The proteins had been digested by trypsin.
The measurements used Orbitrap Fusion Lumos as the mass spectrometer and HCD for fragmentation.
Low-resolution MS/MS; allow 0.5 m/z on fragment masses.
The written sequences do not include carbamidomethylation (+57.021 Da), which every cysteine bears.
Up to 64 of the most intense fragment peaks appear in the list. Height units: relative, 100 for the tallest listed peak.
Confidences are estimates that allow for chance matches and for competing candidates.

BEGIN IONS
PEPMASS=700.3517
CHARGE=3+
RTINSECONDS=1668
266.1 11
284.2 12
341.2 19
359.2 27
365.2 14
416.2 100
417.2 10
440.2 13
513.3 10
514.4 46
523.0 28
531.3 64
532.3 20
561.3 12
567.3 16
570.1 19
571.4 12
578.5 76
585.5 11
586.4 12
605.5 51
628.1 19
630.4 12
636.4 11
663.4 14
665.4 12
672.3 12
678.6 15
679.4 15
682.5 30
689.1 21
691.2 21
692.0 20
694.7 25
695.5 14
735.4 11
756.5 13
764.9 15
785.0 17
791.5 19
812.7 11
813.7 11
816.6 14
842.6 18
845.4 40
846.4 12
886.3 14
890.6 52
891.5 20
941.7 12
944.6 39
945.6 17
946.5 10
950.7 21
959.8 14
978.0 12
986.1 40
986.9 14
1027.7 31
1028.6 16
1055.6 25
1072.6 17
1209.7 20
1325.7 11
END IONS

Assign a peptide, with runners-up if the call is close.
KAEELGYVHQVTNVDGPDK [99%]

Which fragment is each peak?
416.2,y4
578.5,b10 2+
531.3,y5
890.6,b8
605.5,y11 2+
514.4,b9 2+
845.4,y8
986.1,y18 2+
944.6,y9
1027.7,b9
359.2,y3
694.7,precursor-H2O 3+
950.7,y17 2+
1209.7,y11
891.5,b8 M+1
532.3,y5 M+1
341.2,y3-H2O
791.5,b7
842.6,b15 2+
1072.6,y10
945.6,y9 M+1
785.0,b14 2+
1028.6,b9 M+1
678.6,b12 2+
764.9,y14 2+
886.3,y16 2+
630.4,y6
571.4,b5
846.4,y8 M+1
266.1,y5 2+
735.4,b13 2+
513.3,y5-H2O
417.2,y4 M+1

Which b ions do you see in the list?
b5, b7, b8, b9, b10, b12, b13, b14 and b15.